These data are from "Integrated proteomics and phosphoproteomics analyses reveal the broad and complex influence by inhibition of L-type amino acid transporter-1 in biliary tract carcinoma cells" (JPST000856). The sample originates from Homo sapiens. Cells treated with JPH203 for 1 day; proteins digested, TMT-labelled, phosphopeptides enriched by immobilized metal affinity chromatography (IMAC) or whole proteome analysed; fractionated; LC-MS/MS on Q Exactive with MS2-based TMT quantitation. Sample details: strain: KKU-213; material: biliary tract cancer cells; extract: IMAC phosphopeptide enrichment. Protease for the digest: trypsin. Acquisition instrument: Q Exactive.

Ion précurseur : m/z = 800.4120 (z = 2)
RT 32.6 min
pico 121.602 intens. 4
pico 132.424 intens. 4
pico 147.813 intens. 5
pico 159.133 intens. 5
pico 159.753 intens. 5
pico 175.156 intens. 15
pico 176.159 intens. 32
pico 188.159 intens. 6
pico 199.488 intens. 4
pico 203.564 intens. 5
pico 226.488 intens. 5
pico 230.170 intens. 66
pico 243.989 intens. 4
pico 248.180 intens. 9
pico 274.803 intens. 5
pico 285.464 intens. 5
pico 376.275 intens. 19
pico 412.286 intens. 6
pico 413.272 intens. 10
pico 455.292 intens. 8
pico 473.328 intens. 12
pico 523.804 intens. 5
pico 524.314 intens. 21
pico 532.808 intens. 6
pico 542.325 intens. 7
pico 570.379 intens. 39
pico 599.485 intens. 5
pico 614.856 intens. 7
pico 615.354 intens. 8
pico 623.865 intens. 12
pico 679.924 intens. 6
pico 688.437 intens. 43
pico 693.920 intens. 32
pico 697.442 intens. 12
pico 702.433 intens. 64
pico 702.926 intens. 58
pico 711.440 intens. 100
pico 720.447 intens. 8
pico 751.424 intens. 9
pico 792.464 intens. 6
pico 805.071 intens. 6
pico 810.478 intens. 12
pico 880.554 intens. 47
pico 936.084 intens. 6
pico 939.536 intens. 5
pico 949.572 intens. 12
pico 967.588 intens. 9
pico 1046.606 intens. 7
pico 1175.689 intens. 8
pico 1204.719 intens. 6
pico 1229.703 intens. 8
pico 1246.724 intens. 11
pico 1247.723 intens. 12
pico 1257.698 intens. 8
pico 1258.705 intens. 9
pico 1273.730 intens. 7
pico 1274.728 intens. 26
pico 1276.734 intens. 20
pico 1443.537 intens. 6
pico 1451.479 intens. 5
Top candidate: (+229.16)-S(+79.97)RS(+79.97)PGRPPK(+229.16)
Conf.: firm
Modifications: a TMT 6/10/11-plex tag on the N-terminus, phosphorylation on S1, phosphorylation on S3 and a TMT 6/10/11-plex tag on K9 | Molecular formula: C57[13C]8H114N18[15N]2O22P2 | Monoisotopic mass: 1598.8101 Da | Matched intensity: 23% | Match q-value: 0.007 | From protein: Delta(14)-sterol reductase LBR (LBR, Q14739) | Location: 84-92 | Order taken from the database: S1-S3, P4-R6
Ion assignments:
y1+	376.275
y2+	473.328
y3+	570.379
y6+	880.554
y7-H3PO4+	949.572
b2-H3PO4+	455.292
precursor-H3PO4++	751.424
intact tag	230.170